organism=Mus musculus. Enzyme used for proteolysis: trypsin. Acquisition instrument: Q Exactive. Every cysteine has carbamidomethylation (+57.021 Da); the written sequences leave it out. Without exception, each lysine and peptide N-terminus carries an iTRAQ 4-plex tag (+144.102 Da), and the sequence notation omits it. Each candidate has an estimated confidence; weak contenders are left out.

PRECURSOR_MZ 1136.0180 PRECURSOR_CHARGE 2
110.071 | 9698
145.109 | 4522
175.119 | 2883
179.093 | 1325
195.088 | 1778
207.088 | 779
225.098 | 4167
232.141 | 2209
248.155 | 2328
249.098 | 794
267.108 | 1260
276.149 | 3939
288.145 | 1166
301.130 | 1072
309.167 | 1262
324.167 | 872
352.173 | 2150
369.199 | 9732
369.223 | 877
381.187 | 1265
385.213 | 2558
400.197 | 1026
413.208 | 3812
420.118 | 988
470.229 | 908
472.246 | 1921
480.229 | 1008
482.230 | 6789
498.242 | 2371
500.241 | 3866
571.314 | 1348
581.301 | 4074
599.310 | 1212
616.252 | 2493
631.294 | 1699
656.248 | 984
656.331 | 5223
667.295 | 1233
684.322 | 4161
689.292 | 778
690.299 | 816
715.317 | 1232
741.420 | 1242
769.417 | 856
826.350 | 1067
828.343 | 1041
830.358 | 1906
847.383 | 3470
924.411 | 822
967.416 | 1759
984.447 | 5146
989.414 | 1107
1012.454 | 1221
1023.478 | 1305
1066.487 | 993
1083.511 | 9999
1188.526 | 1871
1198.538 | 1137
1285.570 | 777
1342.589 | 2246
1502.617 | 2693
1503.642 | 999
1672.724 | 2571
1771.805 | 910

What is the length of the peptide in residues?
18 amino acid residues.

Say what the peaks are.
175.119 y1 +R | 232.141 y2 +G | 369.199 y3 +H | 498.242 y4 +E | 684.322 y5 +W | 847.383 y6 +Y | 984.447 y7 +H | 1083.511 y8 +V | 1198.538 y9 +D | 1285.570 y10 +S | 1342.589 y11 +G | 1502.617 y12 +C | 1672.724 y14 +GI | 1771.805 y15 +V | 276.149 b1 +M | 413.208 b2 +H | 500.241 b3 +S | 599.310 b4 +V | 656.331 b5 +G | 769.417 b6 +I | 1188.526 b10 | 352.173 y3-NH3 | 480.229 y4-H2O | 667.295 y5-NH3 | 830.358 y6-NH3 | 967.416 y7-NH3 | 1066.487 y8-NH3 | 482.230 b3-H2O | 581.301 b4-H2O | 248.155 a1 | 385.213 a2 | 472.246 a3 | 571.314 a4 | 741.420 a6 | 195.088 internal HG | 207.088 internal HS-H2O | 225.098 internal HS | 249.098 internal EH-H2O | 267.108 internal EH | 301.130 internal HY | 324.167 internal HSV | 381.187 internal HSVG | 400.197 internal VHY | 420.118 internal CGSD | 616.252 internal HYWE | 110.071 H immonium | 145.109 cleaved tag

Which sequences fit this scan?
MHSVGICGSDVHYWEHGR
Est. probability: 99%

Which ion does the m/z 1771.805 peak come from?
m/z 1771.805 is assigned as y15, that is, the last 15 residues (VGICGSDVHYWEHGR), charge 1+.

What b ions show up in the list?
b1, b2, b3, b4, b5, b6 and b10.